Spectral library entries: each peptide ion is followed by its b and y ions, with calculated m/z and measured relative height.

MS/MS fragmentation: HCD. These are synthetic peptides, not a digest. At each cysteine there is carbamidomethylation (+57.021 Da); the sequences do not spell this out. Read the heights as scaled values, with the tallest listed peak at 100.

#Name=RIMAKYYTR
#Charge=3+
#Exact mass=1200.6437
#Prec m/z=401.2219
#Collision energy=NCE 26
|| Product m/z || Int. || annotation ||
|| 175.119 || 4 || y1 ||
|| 270.192 || 2 || b2 ||
|| 276.167 || 6 || y2 ||
|| 300.686 || 1 || b5 2+ ||
|| 301.650 || 5 || y4 2+ ||
|| 365.698 || 2 || y5 2+ ||
|| 382.218 || 7 || b6 2+ ||
|| 401.216 || 100 || y6 2+ ||
|| 439.230 || 27 || y3 ||
|| 463.749 || 1 || b7 2+ ||
|| 472.270 || 23 || b4 ||
|| 523.279 || 1 || y8 2+ ||
|| 600.365 || 16 || b5 ||
|| 602.293 || 32 || y4 ||
|| 730.388 || 2 || y5 ||
|| 763.428 || 1 || b6 ||
|| 801.425 || 1 || y6 ||
|| 932.466 || 1 || y7 ||

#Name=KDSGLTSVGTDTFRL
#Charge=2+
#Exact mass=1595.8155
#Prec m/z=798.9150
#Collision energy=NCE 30
|| Product m/z || Int. || annotation ||
|| 244.129 || 36 || b2 ||
|| 288.203 || 4 || y2 ||
|| 331.161 || 13 || b3 ||
|| 345.177 || 9 || b7 2+ ||
|| 388.183 || 7 || b4 ||
|| 435.271 || 7 || y3 ||
|| 501.267 || 32 || b5 ||
|| 536.319 || 53 || y4 ||
|| 581.783 || 1 || b12 2+ ||
|| 602.314 || 20 || b6 ||
|| 651.346 || 10 || y5 ||
|| 689.346 || 12 || b7 ||
|| 733.368 || 17 || b14 2+ ||
|| 734.868 || 1 || y14 2+ ||
|| 752.394 || 15 || y6 ||
|| 788.415 || 25 || b8 ||
|| 809.415 || 100 || y7 ||
|| 845.436 || 2 || b9 ||
|| 908.484 || 34 || y8 ||
|| 946.484 || 2 || b10 ||
|| 995.516 || 67 || y9 ||
|| 1061.511 || 14 || b11 ||
|| 1096.563 || 85 || y10 ||
|| 1209.647 || 11 || y11 ||
|| 1266.669 || 15 || y12 ||
|| 1309.627 || 2 || b13 ||
|| 1353.701 || 30 || y13 ||
|| 1468.728 || 17 || y14 ||

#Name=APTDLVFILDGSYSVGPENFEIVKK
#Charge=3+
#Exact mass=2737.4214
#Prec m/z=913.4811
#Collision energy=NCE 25
|| Product m/z || Int. || annotation ||
|| 147.113 || 5 || y1 ||
|| 270.145 || 2 || b3 ||
|| 275.208 || 6 || y2 ||
|| 374.276 || 5 || y3 ||
|| 385.172 || 3 || b4 ||
|| 487.360 || 4 || y4 ||
|| 498.256 || 10 || b5 ||
|| 552.308 || 10 || y9 2+ ||
|| 580.819 || 21 || y10 2+ ||
|| 597.324 || 16 || b6 ||
|| 616.403 || 2 || y5 ||
|| 630.353 || 6 || y11 2+ ||
|| 673.869 || 7 || y12 2+ ||
|| 744.393 || 4 || b7 ||
|| 755.401 || 2 || y13 2+ ||
|| 763.471 || 2 || y6 ||
|| 798.917 || 3 || y14 2+ ||
|| 827.428 || 22 || y15 2+ ||
|| 857.477 || 3 || b8 ||
|| 877.514 || 2 || y7 ||
|| 884.941 || 31 || y16 2+ ||
|| 941.483 || 51 || y17 2+ ||
|| 998.025 || 36 || y18 2+ ||
|| 1071.560 || 100 || y19 2+ ||
|| 1103.609 || 13 || y9 ||
|| 1121.094 || 42 || y20 2+ ||
|| 1160.631 || 26 || y10 ||
|| 1177.636 || 15 || y21 2+ ||
|| 1235.149 || 9 || y22 2+ ||
|| 1259.699 || 5 || y11 ||
|| 1346.731 || 7 || y12 ||

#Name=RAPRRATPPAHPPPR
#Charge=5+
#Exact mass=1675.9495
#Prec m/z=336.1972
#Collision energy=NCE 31
|| Product m/z || Int. || annotation ||
|| 175.119 || 44 || y1 ||
|| 185.116 || 14 || y3 2+ ||
|| 213.138 || 4 || b5 3+ ||
|| 228.146 || 3 || b2 ||
|| 233.642 || 54 || y4 2+ ||
|| 241.153 || 2 || b4 2+ ||
|| 270.500 || 3 || b7 3+ ||
|| 272.172 || 28 || y2 ||
|| 290.164 || 2 || y8 3+ ||
|| 302.172 || 3 || y5 2+ ||
|| 302.851 || 10 || b8 3+ ||
|| 335.202 || 64 || b9 3+ ||
|| 358.881 || 30 || b10 3+ ||
|| 369.224 || 100 || y3 ||
|| 386.217 || 8 || y7 2+ ||
|| 404.567 || 4 || b11 3+ ||
|| 434.743 || 3 || y8 2+ ||
|| 466.277 || 56 || y4 ||
|| 481.299 || 4 || b4 ||
|| 502.299 || 20 || b9 2+ ||
|| 537.818 || 33 || b10 2+ ||

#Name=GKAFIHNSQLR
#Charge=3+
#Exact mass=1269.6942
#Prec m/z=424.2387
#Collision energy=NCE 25
|| Product m/z || Int. || annotation ||
|| 175.119 || 5 || y1 ||
|| 186.124 || 17 || b2 ||
|| 257.161 || 2 || b3 ||
|| 288.203 || 1 || y2 ||
|| 327.690 || 8 || b6 2+ ||
|| 377.701 || 20 || y6 2+ ||
|| 384.711 || 4 || b7 2+ ||
|| 404.229 || 3 || b4 ||
|| 434.243 || 14 || y7 2+ ||
|| 503.294 || 12 || y4 ||
|| 507.778 || 16 || y8 2+ ||
|| 517.313 || 3 || b5 ||
|| 543.296 || 100 || y9 2+ ||
|| 617.337 || 25 || y5 ||
|| 654.372 || 3 || b6 ||
|| 754.395 || 10 || y6 ||
|| 867.480 || 2 || y7 ||

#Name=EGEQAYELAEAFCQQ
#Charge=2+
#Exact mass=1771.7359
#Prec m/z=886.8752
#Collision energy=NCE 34
|| Product m/z || Int. || annotation ||
|| 147.076 || 100 || y1 ||
|| 187.071 || 21 || b2 ||
|| 275.135 || 62 || y2 ||
|| 316.114 || 15 || b3 ||
|| 435.166 || 82 || y3 ||
|| 444.173 || 16 || b4 ||
|| 515.210 || 38 || b5 ||
|| 582.234 || 24 || y4 ||
|| 653.271 || 8 || y5 ||
|| 678.273 || 23 || b6 ||
|| 782.314 || 6 || y6 ||
|| 807.316 || 24 || b7 ||
|| 853.351 || 7 || y7 ||
|| 920.400 || 18 || b8 ||
|| 991.437 || 18 || b9 ||
|| 1120.479 || 14 || b10 ||
|| 1191.516 || 11 || b11 ||

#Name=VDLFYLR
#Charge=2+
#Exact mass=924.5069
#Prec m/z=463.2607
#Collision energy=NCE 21
|| Product m/z || Int. || annotation ||
|| 175.119 || 5 || y1 ||
|| 215.103 || 63 || b2 ||
|| 288.203 || 8 || y2 ||
|| 299.671 || 1 || y4 2+ ||
|| 328.187 || 25 || b3 ||
|| 356.213 || 21 || y5 2+ ||
|| 413.727 || 1 || y6 2+ ||
|| 451.266 || 63 || y3 ||
|| 475.255 || 3 || b4 ||
|| 598.335 || 83 || y4 ||
|| 638.318 || 1 || b5 ||
|| 711.419 || 100 || y5 ||
|| 751.403 || 1 || b6 ||
|| 826.446 || 62 || y6 ||

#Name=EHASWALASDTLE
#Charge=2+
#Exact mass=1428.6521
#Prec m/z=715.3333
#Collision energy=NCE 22
|| Product m/z || Int. || annotation ||
|| 148.060 || 29 || y1 ||
|| 261.145 || 45 || y2 ||
|| 267.109 || 3 || b2 ||
|| 338.146 || 3 || b3 ||
|| 362.192 || 11 || y3 ||
|| 425.178 || 3 || b4 ||
|| 433.711 || 6 || b8 2+ ||
|| 477.219 || 13 || y4 ||
|| 477.227 || 13 || b9 2+ ||
|| 534.741 || 9 || b10 2+ ||
|| 564.251 || 20 || y5 ||
|| 585.265 || 100 || b11 2+ ||
|| 611.257 || 6 || b5 ||
|| 635.288 || 28 || y6 ||
|| 641.807 || 28 || b12 2+ ||
|| 682.294 || 19 || b6 ||
|| 748.372 || 11 || y7 ||
|| 795.378 || 46 || b7 ||
|| 819.409 || 5 || y8 ||
|| 866.416 || 47 || b8 ||
|| 953.448 || 14 || b9 ||
|| 1005.489 || 2 || y9 ||
|| 1068.474 || 17 || b10 ||
|| 1169.522 || 44 || b11 ||
|| 1282.606 || 9 || b12 ||

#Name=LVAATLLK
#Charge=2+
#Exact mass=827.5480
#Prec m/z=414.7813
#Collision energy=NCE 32
|| Product m/z || Int. || annotation ||
|| 147.113 || 62 || y1 ||
|| 213.160 || 9 || b2 ||
|| 260.197 || 100 || y2 ||
|| 284.197 || 8 || b3 ||
|| 373.281 || 6 || y3 ||
|| 474.329 || 2 || y4 ||
|| 545.366 || 4 || y5 ||
|| 616.403 || 32 || y6 ||
|| 715.471 || 7 || y7 ||